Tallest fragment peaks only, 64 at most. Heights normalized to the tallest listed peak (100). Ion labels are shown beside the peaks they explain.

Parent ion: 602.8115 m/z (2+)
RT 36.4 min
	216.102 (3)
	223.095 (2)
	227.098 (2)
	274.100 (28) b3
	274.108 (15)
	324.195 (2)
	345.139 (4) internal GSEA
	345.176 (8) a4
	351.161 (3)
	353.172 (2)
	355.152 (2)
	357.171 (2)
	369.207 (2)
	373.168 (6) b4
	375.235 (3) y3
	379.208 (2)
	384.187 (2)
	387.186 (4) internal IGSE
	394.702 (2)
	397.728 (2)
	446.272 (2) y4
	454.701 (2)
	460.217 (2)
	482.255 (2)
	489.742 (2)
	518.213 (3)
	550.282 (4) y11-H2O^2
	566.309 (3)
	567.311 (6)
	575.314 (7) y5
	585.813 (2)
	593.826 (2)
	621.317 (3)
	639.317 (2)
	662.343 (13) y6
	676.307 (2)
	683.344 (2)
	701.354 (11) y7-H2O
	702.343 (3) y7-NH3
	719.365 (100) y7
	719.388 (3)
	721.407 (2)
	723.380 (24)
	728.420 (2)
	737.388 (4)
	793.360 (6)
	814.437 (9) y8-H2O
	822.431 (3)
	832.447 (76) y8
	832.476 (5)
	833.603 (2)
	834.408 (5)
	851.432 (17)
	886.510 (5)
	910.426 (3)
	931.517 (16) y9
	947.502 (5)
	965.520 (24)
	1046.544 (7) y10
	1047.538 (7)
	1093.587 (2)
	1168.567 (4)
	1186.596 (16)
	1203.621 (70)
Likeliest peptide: SADVIGSEALSR, confident
PTMs: none; Chemical formula: C49H85N15O20; Error: -0.9 ppm; Intensity explained: 51%; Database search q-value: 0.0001; Observed mass: 1203.608 Da; Stretches of unproven order: S1-A2, L10-R12

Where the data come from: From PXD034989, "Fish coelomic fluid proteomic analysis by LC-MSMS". Peptides were produced with trypsin as the protease. Data acquired on timsTOF Pro.